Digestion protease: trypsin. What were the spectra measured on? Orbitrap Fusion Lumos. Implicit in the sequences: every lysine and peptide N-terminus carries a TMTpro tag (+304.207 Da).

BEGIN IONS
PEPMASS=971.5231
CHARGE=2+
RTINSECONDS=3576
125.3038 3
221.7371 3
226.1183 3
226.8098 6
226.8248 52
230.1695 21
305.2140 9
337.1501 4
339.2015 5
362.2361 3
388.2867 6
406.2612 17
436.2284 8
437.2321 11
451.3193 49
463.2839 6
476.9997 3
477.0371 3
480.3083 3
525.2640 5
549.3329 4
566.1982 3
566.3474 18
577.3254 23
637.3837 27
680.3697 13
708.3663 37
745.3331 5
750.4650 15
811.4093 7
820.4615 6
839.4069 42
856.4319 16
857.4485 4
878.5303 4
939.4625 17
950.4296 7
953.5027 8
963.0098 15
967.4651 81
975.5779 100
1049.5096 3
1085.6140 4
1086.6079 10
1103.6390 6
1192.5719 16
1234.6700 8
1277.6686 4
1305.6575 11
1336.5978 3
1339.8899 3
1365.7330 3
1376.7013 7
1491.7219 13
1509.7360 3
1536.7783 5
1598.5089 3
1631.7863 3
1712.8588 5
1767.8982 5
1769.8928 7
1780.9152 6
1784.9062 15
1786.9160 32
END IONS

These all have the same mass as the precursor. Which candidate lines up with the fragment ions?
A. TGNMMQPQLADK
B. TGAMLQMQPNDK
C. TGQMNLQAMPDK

Answer: A, TGNMMQPQLADK. b and y ions matched: 20 for A, 8 for B and 7 for C.

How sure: high
Annotated peaks: 451.32 y1+, 566.35 y2+, 637.38 y3+, 750.47 y4+, 878.53 y5+, 975.58 y6+, 1103.64 y7+, 1234.67 y8+, 1365.73 y9+, 1536.78 y11+, 406.26 b1+, 463.28 b2+, 577.33 b3+, 708.37 b4+, 839.41 b5+, 967.47 b6+, 1192.57 b8+, 1305.66 b9+, 1376.70 b10+, 1491.72 b11+, 1085.61 y7-H2O+, 1086.61 y7-NH3+, 950.43 b6-NH3+, 549.33 a3+, 680.37 a4+, 811.41 a5+, 1277.67 a9+, 963.01 prec-NH3++, 226.12 internal QP, 339.20 internal PQL, 525.26 internal PQLAD, 305.21 tag ion